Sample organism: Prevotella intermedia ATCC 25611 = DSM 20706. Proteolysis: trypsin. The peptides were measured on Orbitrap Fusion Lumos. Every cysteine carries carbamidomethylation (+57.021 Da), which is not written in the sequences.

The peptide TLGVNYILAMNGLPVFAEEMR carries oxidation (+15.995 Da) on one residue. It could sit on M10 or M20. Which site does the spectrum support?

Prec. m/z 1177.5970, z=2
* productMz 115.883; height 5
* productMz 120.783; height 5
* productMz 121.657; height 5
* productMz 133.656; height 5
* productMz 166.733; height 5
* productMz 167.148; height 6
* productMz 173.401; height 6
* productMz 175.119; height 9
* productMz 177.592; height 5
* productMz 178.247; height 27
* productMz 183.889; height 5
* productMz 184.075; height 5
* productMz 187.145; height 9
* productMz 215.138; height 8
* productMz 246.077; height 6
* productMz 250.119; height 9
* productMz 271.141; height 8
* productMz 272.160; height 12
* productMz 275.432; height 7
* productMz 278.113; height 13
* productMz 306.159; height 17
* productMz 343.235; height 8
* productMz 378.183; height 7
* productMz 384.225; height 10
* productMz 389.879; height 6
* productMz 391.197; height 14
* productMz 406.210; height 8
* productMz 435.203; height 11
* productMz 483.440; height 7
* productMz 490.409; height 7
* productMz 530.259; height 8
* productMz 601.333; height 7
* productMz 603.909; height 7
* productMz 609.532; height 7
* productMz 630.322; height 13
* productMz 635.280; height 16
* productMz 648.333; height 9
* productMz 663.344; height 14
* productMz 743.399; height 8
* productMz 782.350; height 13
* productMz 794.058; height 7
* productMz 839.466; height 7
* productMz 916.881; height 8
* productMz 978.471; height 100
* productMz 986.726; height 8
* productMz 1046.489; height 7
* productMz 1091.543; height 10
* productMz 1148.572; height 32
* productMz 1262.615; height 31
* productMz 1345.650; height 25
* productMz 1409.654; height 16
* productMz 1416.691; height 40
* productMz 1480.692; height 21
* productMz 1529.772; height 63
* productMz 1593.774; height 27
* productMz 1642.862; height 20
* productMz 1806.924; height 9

It is on M10, making the peptide TLGVNYILAM(ox)NGLPVFAEEMR. The assignment to M10 agrees with y8+ at 978.471, y10+ at 1148.572 and y11+ at 1262.615, while the assignment to M20 does not.

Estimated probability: 99%
Peaks accounted for: 175.119 y1+, 187.145 a2+, 215.138 b2+, 250.119 int(NY-CO), 271.141 int(GVN), 272.160 b3+, 278.113 int(NY), 306.159 y2+, 384.225 int(LGVN), 391.197 int(NYI), 435.203 y3+, 630.322 b6-H2O+, 635.280 y5+, 648.333 b6+, 782.350 y6+, 978.471 y8+, 1091.543 y9+, 1148.572 y10+, 1262.615 y11+, 1345.650 y12-CH4SO+, 1409.654 y12+, 1416.691 y13-CH4SO+, 1480.692 y13+, 1529.772 y14-CH4SO+, 1593.774 y14+, 1642.862 y15-CH4SO+